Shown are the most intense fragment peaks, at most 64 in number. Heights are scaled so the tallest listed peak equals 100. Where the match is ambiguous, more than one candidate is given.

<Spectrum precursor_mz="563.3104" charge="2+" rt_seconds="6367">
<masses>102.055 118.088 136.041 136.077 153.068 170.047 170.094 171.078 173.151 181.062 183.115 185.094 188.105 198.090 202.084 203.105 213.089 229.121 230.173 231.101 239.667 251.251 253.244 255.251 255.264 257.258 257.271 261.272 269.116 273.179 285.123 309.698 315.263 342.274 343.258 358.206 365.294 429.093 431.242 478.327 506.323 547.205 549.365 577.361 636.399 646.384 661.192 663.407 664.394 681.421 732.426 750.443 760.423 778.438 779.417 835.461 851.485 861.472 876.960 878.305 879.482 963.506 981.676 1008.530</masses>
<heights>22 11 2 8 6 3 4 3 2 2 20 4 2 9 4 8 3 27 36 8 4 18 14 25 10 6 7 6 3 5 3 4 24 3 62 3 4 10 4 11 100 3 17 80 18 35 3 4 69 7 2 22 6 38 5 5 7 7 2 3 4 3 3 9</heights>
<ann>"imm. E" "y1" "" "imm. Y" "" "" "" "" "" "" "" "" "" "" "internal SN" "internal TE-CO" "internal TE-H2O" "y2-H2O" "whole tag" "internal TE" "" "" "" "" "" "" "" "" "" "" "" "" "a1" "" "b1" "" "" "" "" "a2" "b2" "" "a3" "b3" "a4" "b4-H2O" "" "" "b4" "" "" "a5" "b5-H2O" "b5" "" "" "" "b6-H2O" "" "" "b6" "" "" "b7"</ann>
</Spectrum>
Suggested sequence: (+229.16)-LYASNTEV
Confidence: fairly confident, 90%
Close rivals: none
Mods: a TMT 6/10/11-plex tag on the N-terminus
Chemical formula: C47[13C]4H81N10[15N]O17
Theoretical neutral mass: 1124.5916 Da
Mass error: +13.0 ppm
Intensity explained: 73%
Cleavages seen: 7 of 7
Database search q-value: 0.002
Protein: UBC core domain-containing protein (A0A3Q2CA52)
Position in protein: 146-153
Order not shown by the fragments: none

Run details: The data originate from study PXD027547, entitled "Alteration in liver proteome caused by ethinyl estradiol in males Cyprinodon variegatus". In terms of species, the sample is from Cyprinodon variegatus. The sample: run type: fraction series; material: liver; sex: male; TMT mix: 5 ethinyl estradiol 100 ng/L pools and 5 solvent control (DMSO) pools; time: 7 days exposure. Enzyme used for proteolysis: trypsin. Note that the instrument was LTQ Orbitrap Elite.